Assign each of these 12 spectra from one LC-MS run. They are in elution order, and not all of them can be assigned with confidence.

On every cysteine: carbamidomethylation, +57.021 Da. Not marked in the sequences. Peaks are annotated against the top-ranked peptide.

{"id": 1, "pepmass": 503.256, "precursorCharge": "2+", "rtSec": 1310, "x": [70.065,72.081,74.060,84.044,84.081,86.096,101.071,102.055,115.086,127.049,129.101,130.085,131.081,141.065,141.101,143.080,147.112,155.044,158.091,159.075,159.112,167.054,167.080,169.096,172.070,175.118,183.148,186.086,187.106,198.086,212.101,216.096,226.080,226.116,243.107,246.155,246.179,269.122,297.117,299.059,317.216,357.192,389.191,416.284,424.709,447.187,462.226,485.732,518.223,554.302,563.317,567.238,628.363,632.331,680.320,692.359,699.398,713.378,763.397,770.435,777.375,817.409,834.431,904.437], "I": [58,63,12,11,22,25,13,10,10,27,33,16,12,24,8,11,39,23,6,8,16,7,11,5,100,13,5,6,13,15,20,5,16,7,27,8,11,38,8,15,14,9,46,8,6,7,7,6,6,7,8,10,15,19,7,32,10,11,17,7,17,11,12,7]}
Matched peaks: [(147.112, "y1 +K"), (246.179, "y2 +V"), (317.216, "y3 +A"), (416.284, "y4 +V"), (563.317, "y5 +M[+15.9949]"), (692.359, "y6 +E"), (763.397, "y7 +A"), (834.431, "y8 +A"), (172.070, "b2 +GN"), (243.107, "b3 +A"), (129.101, "y1-18"), (130.085, "y1-17"), (628.363, "y6-64"), (699.398, "y7-64"), (770.435, "y8-64"), (817.409, "y8-17"), (155.044, "b2-17"), (226.080, "b3-17"), (297.117, "b4-17"), (447.187, "int. AEM[+15.9949]V"), (72.081, "Imm-V"), (84.044, "Imm-E-18"), (84.081, "Imm-K-17"), (102.055, "Imm-E")]
Possible peptides:
1) GNAAEM[+15.9949]VAVK | 0.99
Bond coverage: 8 of 9

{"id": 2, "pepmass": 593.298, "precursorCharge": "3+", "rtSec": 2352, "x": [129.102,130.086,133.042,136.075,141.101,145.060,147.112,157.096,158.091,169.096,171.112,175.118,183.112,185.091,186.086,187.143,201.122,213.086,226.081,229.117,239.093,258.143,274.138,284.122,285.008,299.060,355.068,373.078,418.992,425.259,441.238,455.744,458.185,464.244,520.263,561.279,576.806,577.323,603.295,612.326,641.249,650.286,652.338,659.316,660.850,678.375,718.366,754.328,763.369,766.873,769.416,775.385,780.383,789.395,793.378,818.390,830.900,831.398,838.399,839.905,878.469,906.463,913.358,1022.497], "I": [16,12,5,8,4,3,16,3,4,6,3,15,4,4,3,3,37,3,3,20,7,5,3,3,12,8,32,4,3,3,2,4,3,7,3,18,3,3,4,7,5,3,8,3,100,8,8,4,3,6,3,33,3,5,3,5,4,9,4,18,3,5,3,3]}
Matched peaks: [(175.118, "y1 +R"), (425.259, "y3 +HL"), (455.744, "y7^2+"), (520.263, "y8^2+ +E"), (576.806, "y9^2+ +L"), (612.326, "y10^2+ +A"), (660.850, "y11^2+ +P"), (718.366, "y12^2+ +D"), (775.385, "y13^2+ +N"), (839.905, "y14^2+ +E"), (229.117, "b2 +VE"), (458.185, "b4 +ND"), (158.091, "y1-17"), (1022.497, "y8-17"), (652.338, "y11-17^2+"), (766.873, "y13-17^2+"), (830.900, "y14-18^2+"), (831.398, "y14-17^2+"), (793.378, "b14-18^2+"), (201.122, "a2"), (141.101, "int. PA-28"), (169.096, "int. PA"), (185.091, "int. DP-28"), (213.086, "int. DP"), (284.122, "int. DPA")]
Possible peptides:
1) VENDPALEAEREHLR | 0.99
Bond coverage: 10 of 14

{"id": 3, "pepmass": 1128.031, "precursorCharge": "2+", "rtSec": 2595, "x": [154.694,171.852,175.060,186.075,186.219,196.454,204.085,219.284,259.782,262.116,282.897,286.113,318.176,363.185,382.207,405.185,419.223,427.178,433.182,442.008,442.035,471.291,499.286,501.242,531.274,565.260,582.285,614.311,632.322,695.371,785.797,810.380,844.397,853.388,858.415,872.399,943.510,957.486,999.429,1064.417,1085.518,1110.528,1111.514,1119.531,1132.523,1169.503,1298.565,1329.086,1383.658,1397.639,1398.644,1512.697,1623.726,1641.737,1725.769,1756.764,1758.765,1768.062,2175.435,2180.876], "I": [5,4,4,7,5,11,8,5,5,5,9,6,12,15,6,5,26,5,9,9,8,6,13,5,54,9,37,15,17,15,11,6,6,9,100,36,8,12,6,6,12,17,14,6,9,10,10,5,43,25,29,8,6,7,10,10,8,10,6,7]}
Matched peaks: [(363.185, "y3 +SEK"), (531.274, "y5 +PA"), (632.322, "y6 +T"), (858.415, "y8 +PE"), (957.486, "y9 +V"), (1383.658, "y13"), (1512.697, "y14 +E"), (1641.737, "y15 +E"), (1756.764, "y16 +D"), (499.286, "b5"), (614.311, "b6 +D"), (872.399, "b8 +EE"), (1298.565, "b12"), (1397.639, "b13 +V"), (1623.726, "b15 +PE"), (382.207, "b4-18"), (471.291, "a5"), (844.397, "a8"), (427.178, "int. EEPA"), (1398.644, "b13 13C")]
Possible peptides:
1) KAEAVDEEPAEEVPETPASEK | 0.90
Bond coverage: 9 of 20

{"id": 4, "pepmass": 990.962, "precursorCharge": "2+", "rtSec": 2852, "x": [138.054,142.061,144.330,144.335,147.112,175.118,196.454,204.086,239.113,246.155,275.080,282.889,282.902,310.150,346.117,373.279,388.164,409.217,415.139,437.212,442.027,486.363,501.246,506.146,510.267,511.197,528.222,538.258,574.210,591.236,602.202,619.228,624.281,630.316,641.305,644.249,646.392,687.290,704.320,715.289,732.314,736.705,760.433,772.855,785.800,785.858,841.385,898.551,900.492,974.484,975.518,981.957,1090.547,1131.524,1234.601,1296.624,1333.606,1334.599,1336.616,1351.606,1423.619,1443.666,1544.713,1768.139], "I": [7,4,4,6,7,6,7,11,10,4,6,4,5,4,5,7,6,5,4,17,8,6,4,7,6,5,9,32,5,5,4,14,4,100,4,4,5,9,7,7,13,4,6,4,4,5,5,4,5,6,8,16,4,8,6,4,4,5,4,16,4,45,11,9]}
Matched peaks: [(175.118, "y1 +R"), (246.155, "y2 +A"), (630.316, "y6"), (1131.524, "y11"), (1443.666, "y14 +PSQ"), (1544.713, "y15 +T"), (772.855, "y15^2+"), (841.385, "y16^2+ +H"), (437.212, "b4"), (538.258, "b5 +T"), (1351.606, "b13"), (1333.606, "b13-18"), (409.217, "a4"), (510.267, "a5"), (981.957, "parent-18^2+"), (239.113, "int. HT"), (310.150, "int. AHT"), (1334.599, "b13-18 13C")]
Possible peptides:
1) DLAHTPSQSEGLDPGTEAR | 0.90
Bond coverage: 7 of 18

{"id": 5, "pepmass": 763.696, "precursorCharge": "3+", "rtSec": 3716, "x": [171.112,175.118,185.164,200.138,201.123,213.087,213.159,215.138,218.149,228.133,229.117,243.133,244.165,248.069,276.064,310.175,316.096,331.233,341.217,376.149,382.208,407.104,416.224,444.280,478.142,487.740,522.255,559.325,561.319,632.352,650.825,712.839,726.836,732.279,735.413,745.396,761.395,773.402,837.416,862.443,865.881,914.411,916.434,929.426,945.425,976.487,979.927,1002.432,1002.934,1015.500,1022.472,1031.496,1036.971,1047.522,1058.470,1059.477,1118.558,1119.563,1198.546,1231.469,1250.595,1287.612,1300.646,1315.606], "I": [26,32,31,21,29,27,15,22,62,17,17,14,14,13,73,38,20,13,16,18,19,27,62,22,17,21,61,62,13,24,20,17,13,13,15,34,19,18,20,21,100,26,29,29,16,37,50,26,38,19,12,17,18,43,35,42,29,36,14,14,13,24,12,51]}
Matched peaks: [(218.149, "y2 +AK"), (331.233, "y3 +I"), (559.325, "y5 +PM"), (837.416, "y7 +YD"), (487.740, "y8^2+ +H"), (229.117, "b2 +VE"), (929.426, "b9"), (1058.470, "b10 +E"), (1315.606, "b13 +VSA"), (726.836, "b14^2+ +H"), (865.881, "b16^2+ +YD"), (914.411, "b17^2+ +P"), (979.927, "b18^2+ +M"), (200.138, "y2-18"), (1022.472, "y19-17^2+"), (201.123, "a2"), (1287.612, "a13"), (376.149, "int. YDP"), (1059.477, "b10 13C")]
Possible peptides:
1) VETGVRDGDEVSAHYDPMIAK | 0.90
Bond coverage: 9 of 20

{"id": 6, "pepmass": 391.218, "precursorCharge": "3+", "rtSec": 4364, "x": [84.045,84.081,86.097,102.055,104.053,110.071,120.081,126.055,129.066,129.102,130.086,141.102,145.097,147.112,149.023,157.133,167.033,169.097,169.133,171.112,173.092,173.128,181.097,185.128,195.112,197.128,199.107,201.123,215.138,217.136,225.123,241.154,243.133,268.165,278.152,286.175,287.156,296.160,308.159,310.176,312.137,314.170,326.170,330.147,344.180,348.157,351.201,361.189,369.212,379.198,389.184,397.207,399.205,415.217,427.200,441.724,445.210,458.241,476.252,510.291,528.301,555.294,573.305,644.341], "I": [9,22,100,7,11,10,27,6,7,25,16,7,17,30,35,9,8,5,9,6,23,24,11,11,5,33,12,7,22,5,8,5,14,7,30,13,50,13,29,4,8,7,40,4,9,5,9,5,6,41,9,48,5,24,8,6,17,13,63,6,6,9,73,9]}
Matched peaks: [(147.112, "y1 +K"), (278.152, "y2 +M"), (379.198, "y3 +T"), (476.252, "y4 +P"), (573.305, "y5 +P"), (287.156, "y5^2+"), (644.341, "y6 +A"), (243.133, "b2 +EI"), (344.180, "b3 +T"), (415.217, "b4 +A"), (528.301, "b5 +L"), (129.102, "y1-18"), (130.086, "y1-17"), (361.189, "y3-18"), (181.097, "y3-18^2+"), (458.241, "y4-18"), (555.294, "y5-18"), (225.123, "b2-18"), (326.170, "b3-18"), (397.207, "b4-18"), (510.291, "b5-18"), (102.055, "a1"), (215.138, "a2"), (141.102, "int. AP-28"), (145.097, "int. TA-28"), (157.133, "int. AL-28"), (169.097, "int. AP"), (171.112, "int. PT-28"), (173.092, "int. TA"), (185.128, "int. AL"), (195.112, "int. PP"), (199.107, "int. PT"), (268.165, "int. ITA-18"), (286.175, "int. ITA"), (296.160, "int. PPT"), (312.137, "int. PTM-18"), (330.147, "int. PTM"), (427.200, "int. PPTM"), (84.045, "Imm-E-18"), (84.081, "Imm-K-17"), (86.097, "Imm-L/I"), (104.053, "Imm-M")]
Possible peptides:
1) EITALAPPTMK | 0.99
Bond coverage: 9 of 10

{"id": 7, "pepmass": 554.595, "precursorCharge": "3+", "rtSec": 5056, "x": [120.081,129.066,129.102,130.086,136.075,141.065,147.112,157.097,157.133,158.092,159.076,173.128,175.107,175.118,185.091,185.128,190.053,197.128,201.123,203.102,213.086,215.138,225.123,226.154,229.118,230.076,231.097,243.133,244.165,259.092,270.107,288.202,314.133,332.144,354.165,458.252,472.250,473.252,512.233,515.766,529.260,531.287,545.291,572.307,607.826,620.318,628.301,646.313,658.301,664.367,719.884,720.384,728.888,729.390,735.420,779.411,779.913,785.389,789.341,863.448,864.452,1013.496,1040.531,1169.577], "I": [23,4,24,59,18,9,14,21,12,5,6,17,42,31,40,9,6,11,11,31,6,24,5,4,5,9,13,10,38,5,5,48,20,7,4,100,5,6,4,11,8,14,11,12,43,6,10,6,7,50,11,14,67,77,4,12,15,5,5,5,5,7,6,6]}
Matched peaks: [(147.112, "y1 +K"), (244.165, "y2 +P"), (545.291, "y5 +SVD"), (201.123, "b2 +SL"), (529.260, "b5 +DNV"), (129.102, "y1-18"), (130.086, "y1-17"), (226.154, "y2-18"), (512.233, "b5-17"), (173.128, "a2")]
Possible peptides:
1) SLDNVVEDNMSVDPK | 0.90
Bond coverage: 5 of 14

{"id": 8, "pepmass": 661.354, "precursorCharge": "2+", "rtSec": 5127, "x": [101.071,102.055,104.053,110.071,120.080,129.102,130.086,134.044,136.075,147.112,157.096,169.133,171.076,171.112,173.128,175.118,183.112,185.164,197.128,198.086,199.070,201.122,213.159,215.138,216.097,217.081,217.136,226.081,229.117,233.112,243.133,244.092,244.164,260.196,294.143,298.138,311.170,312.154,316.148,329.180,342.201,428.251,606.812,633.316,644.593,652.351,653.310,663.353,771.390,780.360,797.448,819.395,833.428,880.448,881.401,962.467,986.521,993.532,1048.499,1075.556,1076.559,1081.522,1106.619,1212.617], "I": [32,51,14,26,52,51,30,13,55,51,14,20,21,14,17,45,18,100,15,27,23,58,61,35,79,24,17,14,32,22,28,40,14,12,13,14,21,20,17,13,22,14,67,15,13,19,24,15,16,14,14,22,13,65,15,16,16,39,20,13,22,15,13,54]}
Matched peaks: [(175.118, "y1 +R"), (880.448, "y7"), (993.532, "y8 +I"), (1106.619, "y9 +I"), (216.097, "b2 +QS"), (329.180, "b3 +I"), (198.086, "b2-18"), (199.070, "b2-17"), (311.170, "b3-18"), (312.154, "b3-17"), (101.071, "a1"), (652.351, "parent-18^2+"), (102.055, "Imm-E"), (136.075, "Imm-Y")]
Possible peptides:
1) QSIISENYLVR | 0.90
Bond coverage: 4 of 10

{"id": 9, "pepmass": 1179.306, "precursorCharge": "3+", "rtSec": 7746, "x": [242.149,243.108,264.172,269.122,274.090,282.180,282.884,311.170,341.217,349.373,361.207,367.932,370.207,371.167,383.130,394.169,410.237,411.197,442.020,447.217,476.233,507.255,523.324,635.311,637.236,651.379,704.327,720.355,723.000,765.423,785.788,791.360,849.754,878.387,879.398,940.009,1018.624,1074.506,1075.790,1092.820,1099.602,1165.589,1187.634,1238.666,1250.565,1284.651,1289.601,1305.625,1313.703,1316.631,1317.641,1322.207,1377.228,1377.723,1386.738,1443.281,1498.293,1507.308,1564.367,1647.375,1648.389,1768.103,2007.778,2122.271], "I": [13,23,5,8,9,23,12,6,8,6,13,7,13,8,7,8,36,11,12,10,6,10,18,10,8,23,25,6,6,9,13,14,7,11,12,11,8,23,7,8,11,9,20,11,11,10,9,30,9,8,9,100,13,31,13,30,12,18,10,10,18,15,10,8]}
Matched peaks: [(361.207, "y3 +VDK"), (476.233, "y4 +D"), (704.327, "y6 +PM"), (791.360, "y7 +S"), (878.387, "y8 +S"), (1074.506, "y10 +PV"), (1284.651, "y12 +PL"), (1187.634, "y22^2+"), (1322.207, "y25^2+ +PAT"), (1647.375, "y31^2+"), (243.108, "b3 +NGA"), (411.197, "b5 +PA"), (765.423, "b8 +IQL"), (1313.703, "y25-17^2+"), (1377.228, "y26-18^2+"), (1377.723, "y26-17^2+"), (1498.293, "y28-17^2+"), (394.169, "b5-17"), (507.255, "b6-17"), (635.311, "b7-17"), (242.149, "int. IQ"), (282.180, "int. PAI"), (341.217, "int. VLQ"), (370.207, "int. QLQ"), (410.237, "int. PAIQ"), (523.324, "int. PAIQL"), (651.379, "int. PAIQLQ"), (879.398, "y8 13C")]
Possible peptides:
1) NGAPAIQLQPATPTQAVRPVLQPLPVSSPMDVDK | 0.90
Bond coverage: 12 of 33

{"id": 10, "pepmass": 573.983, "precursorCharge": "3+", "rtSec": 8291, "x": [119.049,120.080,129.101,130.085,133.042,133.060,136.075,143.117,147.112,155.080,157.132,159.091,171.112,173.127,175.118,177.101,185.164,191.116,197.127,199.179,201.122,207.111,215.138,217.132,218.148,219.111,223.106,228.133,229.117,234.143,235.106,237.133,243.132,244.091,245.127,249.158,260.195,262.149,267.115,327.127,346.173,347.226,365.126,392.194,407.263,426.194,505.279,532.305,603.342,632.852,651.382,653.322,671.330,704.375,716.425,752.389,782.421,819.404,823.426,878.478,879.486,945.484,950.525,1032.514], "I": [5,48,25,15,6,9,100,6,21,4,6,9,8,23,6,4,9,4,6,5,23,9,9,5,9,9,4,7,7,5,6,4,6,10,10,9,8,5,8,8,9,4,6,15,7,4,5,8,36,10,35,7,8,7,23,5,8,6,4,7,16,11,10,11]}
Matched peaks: [(147.112, "y1 +K"), (218.148, "y2 +A"), (532.305, "y5 +NSI"), (603.342, "y6 +A"), (716.425, "y7 +I"), (879.486, "y8 +Y"), (950.525, "y9 +A"), (244.091, "b2 +DQ"), (671.330, "b7"), (129.101, "y1-18"), (130.085, "y1-17"), (201.122, "y2-17"), (327.127, "b3-18"), (426.194, "b4-18"), (653.322, "b7-18"), (752.389, "b8-18"), (823.426, "b9-18"), (143.117, "int. GL-28"), (171.112, "int. GL"), (207.111, "int. AY-28"), (228.133, "int. GLG"), (235.106, "int. AY"), (136.075, "Imm-Y")]
Possible peptides:
1) DQTVGLGVAYIANSIAK | 0.99
Bond coverage: 9 of 16

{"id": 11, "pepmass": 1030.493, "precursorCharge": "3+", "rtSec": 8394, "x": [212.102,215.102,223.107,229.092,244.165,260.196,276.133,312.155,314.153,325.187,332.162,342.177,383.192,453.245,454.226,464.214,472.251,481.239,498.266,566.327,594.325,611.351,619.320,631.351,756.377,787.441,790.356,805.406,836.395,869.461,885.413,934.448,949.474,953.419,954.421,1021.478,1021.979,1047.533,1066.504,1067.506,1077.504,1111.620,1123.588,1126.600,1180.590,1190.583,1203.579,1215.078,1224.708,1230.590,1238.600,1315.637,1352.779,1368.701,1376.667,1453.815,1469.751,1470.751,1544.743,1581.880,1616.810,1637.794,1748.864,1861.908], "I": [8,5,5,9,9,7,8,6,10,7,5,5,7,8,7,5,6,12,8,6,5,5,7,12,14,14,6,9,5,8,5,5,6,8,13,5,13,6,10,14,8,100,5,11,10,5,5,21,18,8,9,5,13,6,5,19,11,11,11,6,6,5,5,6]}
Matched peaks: [(260.196, "y2 +IK"), (805.406, "y7"), (934.448, "y8 +E"), (1047.533, "y9 +I"), (1544.743, "y14")]
Possible peptides:
1) GDVDASLPTIEGDM[+15.9949]KGPEVDIEGPEFDIK | 0.60

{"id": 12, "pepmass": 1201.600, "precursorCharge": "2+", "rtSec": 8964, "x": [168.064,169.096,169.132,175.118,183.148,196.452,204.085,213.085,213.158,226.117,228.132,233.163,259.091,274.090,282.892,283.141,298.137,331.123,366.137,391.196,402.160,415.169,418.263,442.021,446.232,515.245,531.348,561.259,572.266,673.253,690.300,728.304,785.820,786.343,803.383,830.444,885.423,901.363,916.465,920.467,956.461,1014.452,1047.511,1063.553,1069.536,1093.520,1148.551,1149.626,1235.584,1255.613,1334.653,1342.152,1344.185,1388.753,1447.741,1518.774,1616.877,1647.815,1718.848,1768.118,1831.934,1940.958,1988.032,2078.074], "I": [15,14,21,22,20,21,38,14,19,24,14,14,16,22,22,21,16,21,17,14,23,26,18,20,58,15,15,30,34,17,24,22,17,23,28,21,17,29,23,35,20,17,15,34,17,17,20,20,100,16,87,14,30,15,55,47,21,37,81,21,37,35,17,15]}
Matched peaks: [(418.263, "y4"), (531.348, "y5 +L"), (1388.753, "y13"), (1616.877, "y15 +DI"), (1988.032, "y18 +EEI"), (415.169, "b3 +NYH"), (673.253, "b5 +EE"), (786.343, "b6 +I"), (901.363, "b7 +D"), (1014.452, "b8 +I")]
Possible peptides:
1) NYHEEIDINSDIDSLILSALK | 0.90
Bond coverage: 7 of 20

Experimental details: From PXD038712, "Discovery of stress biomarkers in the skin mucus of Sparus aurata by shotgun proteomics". The sample under study is from Sparus aurata. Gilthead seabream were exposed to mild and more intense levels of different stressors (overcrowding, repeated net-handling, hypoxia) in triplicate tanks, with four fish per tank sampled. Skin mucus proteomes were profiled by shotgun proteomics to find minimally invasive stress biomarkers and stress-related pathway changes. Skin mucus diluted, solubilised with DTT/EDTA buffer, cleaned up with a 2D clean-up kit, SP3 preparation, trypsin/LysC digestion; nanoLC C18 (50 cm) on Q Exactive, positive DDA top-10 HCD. Experimental condition: material: skin mucus; treatment: hypoxia. The proteins underwent trypsin digestion. Data were collected on Q Exactive.